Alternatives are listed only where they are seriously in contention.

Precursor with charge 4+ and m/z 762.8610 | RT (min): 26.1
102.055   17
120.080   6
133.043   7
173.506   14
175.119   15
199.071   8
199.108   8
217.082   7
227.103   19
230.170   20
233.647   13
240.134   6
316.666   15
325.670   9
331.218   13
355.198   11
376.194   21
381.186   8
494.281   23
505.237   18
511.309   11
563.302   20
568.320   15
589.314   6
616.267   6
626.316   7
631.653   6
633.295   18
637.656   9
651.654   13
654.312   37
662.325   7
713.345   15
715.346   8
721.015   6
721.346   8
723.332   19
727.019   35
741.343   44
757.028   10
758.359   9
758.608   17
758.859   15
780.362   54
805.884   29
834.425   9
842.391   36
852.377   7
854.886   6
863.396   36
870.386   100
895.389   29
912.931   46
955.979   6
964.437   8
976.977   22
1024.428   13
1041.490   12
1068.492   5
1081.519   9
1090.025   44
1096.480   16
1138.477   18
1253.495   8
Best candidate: TYC[+57.0215]SEPEK[+229.1629]VDK[+229.1629]DNEDFQESNR - 0.99
Molecular formula: C122[13C]8H200N32[15N]2O48S; Explained intensity: 40%; Bond coverage: 12 of 20; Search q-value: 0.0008; Source protein: Ceruloplasmin (CP, P00450); Location: 238-258; Protein's organism: Homo sapiens; Stretches of unproven order: T1-K8, S19-N20
Peak assignments:
y6	780.362
y13++	912.931
y12++	863.396
y11++	805.884
y7	895.389
y3	376.194
tag ion	230.170
y5	633.295
y9	1138.477
y4	505.237
immonium E	102.055
precursor-NH3++++	758.608
precursor-NH3++++ isotope	758.859
y1	175.119
y8	1024.428
b15+++	757.028
precursor-H2O++++	758.359
b12+++	637.656
y10	1253.495
immonium C(cam)	133.043
b9++	662.325
y12-NH3++	854.886
immonium F	120.080
b12++	955.979
y5-NH3	616.267

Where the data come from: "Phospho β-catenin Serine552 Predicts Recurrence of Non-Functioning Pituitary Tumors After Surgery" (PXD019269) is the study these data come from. Biological source: Homo sapiens. Phosphoproteomic comparison of non-functioning pituitary neuroendocrine tumours grouped as non-invasive/non-recurrent, invasive and recurrent, aiming to find phosphorylation markers of recurrence after surgery. Tumour lysates were pooled per subgroup, TMT 4-plex labelled, combined, fractionated into 12 fractions and each fraction run in duplicate. SDS lysis of frozen tumour tissue, pooling per subgroup, trypsin digestion, TMT 4-plex labelling, basic pH RP fractionation into 12 fractions, TiO2 phosphopeptide enrichment; nanoLC-MS/MS on Orbitrap Fusion/Velos, HCD, data-dependent. Proteins were proteolysed with trypsin. Ion dissociation was performed by HCD.